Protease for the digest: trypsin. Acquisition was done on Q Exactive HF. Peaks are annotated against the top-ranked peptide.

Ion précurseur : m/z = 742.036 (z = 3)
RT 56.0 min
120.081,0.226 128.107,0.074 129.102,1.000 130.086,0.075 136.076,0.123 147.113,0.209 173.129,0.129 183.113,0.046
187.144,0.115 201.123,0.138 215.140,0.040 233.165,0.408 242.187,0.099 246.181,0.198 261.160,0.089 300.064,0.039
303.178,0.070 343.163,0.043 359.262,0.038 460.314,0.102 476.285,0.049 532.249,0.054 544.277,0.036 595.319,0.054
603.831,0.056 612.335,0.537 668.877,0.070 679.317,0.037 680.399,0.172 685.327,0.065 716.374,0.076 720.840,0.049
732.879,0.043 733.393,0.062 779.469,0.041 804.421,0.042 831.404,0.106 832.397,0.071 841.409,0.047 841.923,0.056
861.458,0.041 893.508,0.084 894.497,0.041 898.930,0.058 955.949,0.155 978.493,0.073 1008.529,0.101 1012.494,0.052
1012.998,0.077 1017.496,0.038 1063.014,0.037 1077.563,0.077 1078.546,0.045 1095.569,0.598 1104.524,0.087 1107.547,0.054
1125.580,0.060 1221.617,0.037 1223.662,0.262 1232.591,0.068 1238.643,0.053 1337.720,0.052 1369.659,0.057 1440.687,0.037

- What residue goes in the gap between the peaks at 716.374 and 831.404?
  A gap of 115.030 fits aspartate (D), residue mass 115.027.

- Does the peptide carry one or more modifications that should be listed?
  The answer is no.

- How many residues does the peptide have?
  A total of 21 residues.

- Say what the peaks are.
  303.178 is y3, 532.249 is y5, 716.374 is y7, 831.404 is y8, 1017.496 is y10, 1104.524 is y11, 1232.591 is y12, 1369.659 is y13, 685.327 is y13²⁺, 1440.687 is y14, 720.840 is y14²⁺, 841.409 is y16²⁺, 898.930 is y17²⁺, 955.949 is y18²⁺, 1012.494 is y19²⁺, 1063.014 is y20²⁺, 201.123 is b2, 832.397 is y16-H2O²⁺, 183.113 is b2-H2O, 173.129 is a2, 1012.998 is y19²⁺ iso1

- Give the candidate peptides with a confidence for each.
  VTINDIQAHQSSVDALNDAGR (0.99)

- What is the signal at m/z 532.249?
  What appears at m/z 532.249 is y5, namely the last 5 residues (NDAGR), charge 1+.